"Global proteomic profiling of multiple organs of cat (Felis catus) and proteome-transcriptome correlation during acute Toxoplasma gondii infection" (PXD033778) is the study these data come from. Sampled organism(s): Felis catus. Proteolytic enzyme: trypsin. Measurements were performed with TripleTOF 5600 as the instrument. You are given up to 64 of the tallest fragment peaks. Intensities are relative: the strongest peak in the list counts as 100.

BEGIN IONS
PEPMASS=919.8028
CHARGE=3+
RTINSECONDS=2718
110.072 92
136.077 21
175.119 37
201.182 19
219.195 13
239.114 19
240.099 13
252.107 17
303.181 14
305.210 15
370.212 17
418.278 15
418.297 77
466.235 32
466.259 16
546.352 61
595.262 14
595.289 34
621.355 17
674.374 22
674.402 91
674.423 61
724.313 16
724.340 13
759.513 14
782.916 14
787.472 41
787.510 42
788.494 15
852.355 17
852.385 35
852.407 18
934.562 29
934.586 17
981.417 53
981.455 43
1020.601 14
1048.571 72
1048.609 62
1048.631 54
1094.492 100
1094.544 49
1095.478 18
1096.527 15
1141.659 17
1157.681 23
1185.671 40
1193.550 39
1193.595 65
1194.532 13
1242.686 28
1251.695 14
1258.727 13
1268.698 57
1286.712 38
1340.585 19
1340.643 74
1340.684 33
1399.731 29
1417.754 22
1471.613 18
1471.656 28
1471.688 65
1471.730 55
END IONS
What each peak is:
175.119,y1
303.181,y2
466.235,y3
595.289,y4
724.313,y5
852.385,y6
981.417,y7
1094.492,y8
1193.595,y9
1340.643,y10
1471.688,y11
418.297,b1
546.352,b2
674.423,b3
787.510,b4
934.562,b5
1048.609,b6
1185.671,b7
1286.712,b8
1417.754,b9
782.916,b10++
1268.698,b8-H2O
1399.731,b9-H2O
1157.681,a7
1258.727,a8
239.114,int HT
252.107,int NH
110.072,Imm-H
136.077,Imm-Y
305.210,tag ion
Suggested sequence: (itraq8)-LQQLFNHTMFVLEQEEYQR
Confidence: 99%
PTMs: an iTRAQ 8-plex tag on the N-terminus
Formula: C117[13C]7H189N32[15N]O36S
Calculated monoisotopic mass: 2756.3899 Da
Precursor mass error: -1.2 ppm
Intensity explained: 58%
Bonds covered: 18 of 18
From protein: Myosin heavy chain 10 (MYH10, A0ABI7Z1Y0)
Protein's organism: Felis catus
Precursor neutral mass: 2756.387 Da
Order not shown by the fragments: none